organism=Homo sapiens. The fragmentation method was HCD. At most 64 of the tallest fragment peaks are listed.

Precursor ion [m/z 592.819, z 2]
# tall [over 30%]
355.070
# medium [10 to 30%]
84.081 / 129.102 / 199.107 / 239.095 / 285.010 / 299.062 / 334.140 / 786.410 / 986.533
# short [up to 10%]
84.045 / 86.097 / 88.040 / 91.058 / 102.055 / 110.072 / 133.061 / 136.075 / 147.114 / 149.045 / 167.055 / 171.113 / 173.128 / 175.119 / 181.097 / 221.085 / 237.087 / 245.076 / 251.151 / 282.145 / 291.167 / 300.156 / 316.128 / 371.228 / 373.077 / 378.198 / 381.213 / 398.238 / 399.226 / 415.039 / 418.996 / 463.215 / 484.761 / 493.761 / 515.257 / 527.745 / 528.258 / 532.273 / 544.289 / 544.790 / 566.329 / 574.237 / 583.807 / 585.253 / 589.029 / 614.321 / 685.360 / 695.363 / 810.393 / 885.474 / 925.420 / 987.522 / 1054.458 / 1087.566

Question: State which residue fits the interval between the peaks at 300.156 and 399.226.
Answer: The separation is 99.070, consistent with valine (V) at residue mass 99.068.

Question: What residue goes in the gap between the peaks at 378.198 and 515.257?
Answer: The two peaks differ by 137.059; this matches histidine (H), residue mass 137.059.

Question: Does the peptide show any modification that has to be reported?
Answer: No modifications to list.

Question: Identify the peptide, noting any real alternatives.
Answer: PTTVTAVHSGSK
Confidence: secure

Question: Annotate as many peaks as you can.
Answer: y8 786.410, y10 986.533, b2 199.107, y1-H2O 129.102, imm(K-NH3) 84.081, a2 171.113, b3-H2O 282.145, imm(H) 110.072, precursor-H2O(2+) 583.807, y5 515.257, y10-H2O(2+) 484.761, y9 885.474, b3 300.156, y1 147.114, y6 614.321, y4 378.198, y11 1087.566, y11(2+) iso1 544.790, a4 371.228, y7 685.360, b2-H2O 181.097, b4-H2O 381.213, y11(2+) 544.289, b4 399.226, y3 291.167, y10(2+) 493.761

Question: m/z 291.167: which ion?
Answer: m/z 291.167 corresponds to y3, i.e. the last 3 residues (GSK), charge 1+.

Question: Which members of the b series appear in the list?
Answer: b2, b3 and b4.